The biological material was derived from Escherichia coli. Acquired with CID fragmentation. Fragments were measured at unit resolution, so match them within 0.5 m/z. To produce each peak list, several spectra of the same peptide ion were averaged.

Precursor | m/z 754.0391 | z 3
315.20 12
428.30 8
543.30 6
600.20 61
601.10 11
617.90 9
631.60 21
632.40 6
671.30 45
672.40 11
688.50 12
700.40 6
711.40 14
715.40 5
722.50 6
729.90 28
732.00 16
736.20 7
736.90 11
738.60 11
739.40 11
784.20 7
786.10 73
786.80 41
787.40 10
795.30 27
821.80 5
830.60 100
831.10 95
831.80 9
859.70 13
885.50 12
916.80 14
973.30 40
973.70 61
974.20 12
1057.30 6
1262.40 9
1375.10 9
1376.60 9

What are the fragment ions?
y3 = 315.20, y4 = 428.30, y5 = 543.30, y6 = 600.20, y7 = 671.30, y8 = 784.20, y9 = 885.50, b6 = 700.40, b12 = 1262.40, b13^2+ = 688.50, b14^2+ = 738.60, b15^2+ = 795.30, b16^2+ = 830.60, b17^2+ = 859.70, b18^2+ = 916.80, b19^2+ = 973.70, b21^2+ = 1057.30, b14-H2O^2+ = 729.90, b16-H2O^2+ = 821.80, b12^2+ or y19^3+ = 631.60, b15-H2O^2+ or b15-NH3^2+ = 786.80, y6 M+1 = 601.10, y7 M+1 = 672.40

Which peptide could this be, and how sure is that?
Q[Gln->pyro-Glu]QQGDC[Carbamidomethyl]PTGHAVITLAGDLPAK
Estimated probability: 99%
Other candidates: n/a

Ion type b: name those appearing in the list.
b6, b12, b13, b14, b15, b16, b17, b18, b19 and b21.

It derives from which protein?
O-acetyl-ADP-ribose deacetylase (ymdB, P0A8D6), residues 55 to 76.

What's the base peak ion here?
mz=830.60; ion=b16^2+; description=the first 16 residues (QQQGDCPTGHAVITLA), charge 2+